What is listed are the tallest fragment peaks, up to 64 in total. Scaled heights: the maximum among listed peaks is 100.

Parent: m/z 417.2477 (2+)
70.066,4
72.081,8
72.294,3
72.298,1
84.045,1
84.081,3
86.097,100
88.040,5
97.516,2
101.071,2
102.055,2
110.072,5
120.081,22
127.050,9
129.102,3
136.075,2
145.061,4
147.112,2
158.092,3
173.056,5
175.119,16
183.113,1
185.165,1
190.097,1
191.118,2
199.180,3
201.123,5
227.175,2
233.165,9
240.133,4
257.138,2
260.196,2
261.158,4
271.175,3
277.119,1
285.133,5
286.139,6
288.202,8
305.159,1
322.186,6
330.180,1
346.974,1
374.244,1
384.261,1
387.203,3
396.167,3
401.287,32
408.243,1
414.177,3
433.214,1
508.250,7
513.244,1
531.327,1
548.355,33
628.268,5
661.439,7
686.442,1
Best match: GDLFLLR, 0.95
Mods: none | Molecular formula: C39H64N10O10 | Monoisotopic mass: 832.4807 Da | Error: +0.2 ppm | Bonds covered: 5 of 6 | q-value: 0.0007 | Precursor neutral mass: 832.481 Da | Specificity: one end was not made by the enzyme | Order taken from the database: G1-D2
Ions assigned: immonium L/I (86.097), immonium D (88.040), immonium F (120.081), a2 (145.061), y1-NH3 (158.092), b2 (173.056), y1 (175.119), int(LL-CO) (199.180), int(LL) (227.175), int(LF-CO) (233.165), int(LF) (261.158), y2-NH3 (271.175), b3 (286.139), y2 (288.202), int(LFL) (374.244), y3-NH3 (384.261), y3 (401.287), precursor-H2O²⁺ (408.243), y4-NH3 (531.327), y4 (548.355), y5 (661.439)

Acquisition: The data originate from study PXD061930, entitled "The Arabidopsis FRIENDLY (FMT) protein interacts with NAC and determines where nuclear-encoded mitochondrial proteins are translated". The sample material stems from Arabidopsis thaliana. The sample: material: seedlings; time: 8 days growth, 6 h biotin labelling; medium: liquid medium; extract: streptavidin-purified biotinylated proteins, on-bead trypsin digest. Proteolysis: trypsin. Mass spectrometer: Q Exactive Plus.